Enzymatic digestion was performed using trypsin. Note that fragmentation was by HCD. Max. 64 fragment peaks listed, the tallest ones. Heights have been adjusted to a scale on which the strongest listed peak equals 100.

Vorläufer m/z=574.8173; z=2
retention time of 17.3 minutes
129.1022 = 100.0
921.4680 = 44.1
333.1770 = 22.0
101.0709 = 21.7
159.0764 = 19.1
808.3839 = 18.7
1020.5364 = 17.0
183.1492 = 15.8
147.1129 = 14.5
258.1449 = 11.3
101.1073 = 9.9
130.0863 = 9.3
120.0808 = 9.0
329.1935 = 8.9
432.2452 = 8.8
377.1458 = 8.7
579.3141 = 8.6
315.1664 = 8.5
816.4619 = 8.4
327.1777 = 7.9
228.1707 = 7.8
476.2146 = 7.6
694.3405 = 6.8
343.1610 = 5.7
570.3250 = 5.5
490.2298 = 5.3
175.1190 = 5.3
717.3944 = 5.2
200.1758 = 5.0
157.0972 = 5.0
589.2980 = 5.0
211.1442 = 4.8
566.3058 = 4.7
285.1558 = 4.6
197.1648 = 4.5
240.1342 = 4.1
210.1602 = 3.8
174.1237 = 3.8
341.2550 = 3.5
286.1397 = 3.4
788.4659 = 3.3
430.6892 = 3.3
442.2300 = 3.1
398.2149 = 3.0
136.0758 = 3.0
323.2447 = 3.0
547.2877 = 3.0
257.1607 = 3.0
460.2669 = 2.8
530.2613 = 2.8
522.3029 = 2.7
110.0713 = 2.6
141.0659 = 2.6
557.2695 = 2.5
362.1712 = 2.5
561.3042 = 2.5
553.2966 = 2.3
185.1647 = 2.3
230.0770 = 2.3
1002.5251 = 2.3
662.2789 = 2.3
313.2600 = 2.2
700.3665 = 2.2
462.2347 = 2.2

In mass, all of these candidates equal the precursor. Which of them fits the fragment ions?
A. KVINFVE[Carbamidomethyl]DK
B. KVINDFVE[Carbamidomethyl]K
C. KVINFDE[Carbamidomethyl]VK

B, i.e. KVINDFVE[Carbamidomethyl]K. The b and y ion matches total 8 for A, 14 for B and 10 for C.

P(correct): 90%
Fragment ions: 147.1129 [y1], 333.1770 [y2], 432.2452 [y3], 579.3141 [y4], 694.3405 [y5], 808.3839 [y6], 921.4680 [y7], 1020.5364 [y8], 228.1707 [b2], 341.2550 [b3], 570.3250 [b5], 717.3944 [b6], 816.4619 [b7], 1002.5251 [b8], 129.1022 [y1-H2O], 130.0863 [y1-NH3], 315.1664 [y2-H2O], 561.3042 [y4-H2O], 210.1602 [b2-H2O], 211.1442 [b2-NH3], 323.2447 [b3-H2O], 553.2966 [b5-NH3], 700.3665 [b6-NH3], 101.1073 [a1], 200.1758 [a2], 313.2600 [a3], 788.4659 [a7], 566.3058 [parent-NH3^2], 230.0770 [internal ND], 258.1449 [internal VE[Carbamidomethyl]-CO], 286.1397 [internal VE[Carbamidomethyl]], 343.1610 [internal IND], 362.1712 [internal DFV], 377.1458 [internal NDF], 442.2300 [internal VIND], 476.2146 [internal NDFV], 490.2298 [internal INDF], 120.0808 [F immonium]